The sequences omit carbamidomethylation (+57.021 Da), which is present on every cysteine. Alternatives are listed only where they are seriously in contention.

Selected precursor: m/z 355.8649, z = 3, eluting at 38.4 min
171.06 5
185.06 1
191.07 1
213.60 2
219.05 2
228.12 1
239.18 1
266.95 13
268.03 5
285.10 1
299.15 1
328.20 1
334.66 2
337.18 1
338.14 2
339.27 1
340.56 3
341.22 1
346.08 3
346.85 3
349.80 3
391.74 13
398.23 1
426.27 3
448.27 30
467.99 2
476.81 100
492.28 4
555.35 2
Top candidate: IGINLEGHGR, probability 0.99
PTMs: none
Chemical formula: C45H76N16O14
Neutral mass: 1064.573 Da
Residues the ladder does not order: L5-E6, G7-R10
Marked peaks:
y9^2+	476.81
y8^2+	448.27
y7^2+	391.74
b2	171.06
y4	426.27
y4^2+	213.60
y6^2+	334.66

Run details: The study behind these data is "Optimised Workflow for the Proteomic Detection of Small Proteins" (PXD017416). The sample was prepared from Bacillus subtilis subsp. subtilis str. 168. Conditions of this sample: strain: 168 trp+; material: cells; extract: trypsin digest; method: LTQ Orbitrap Elite, CID. Peptides were produced with trypsin as the protease. Method used for fragmentation: CID. Expect fragment mass errors of up to 0.5 m/z.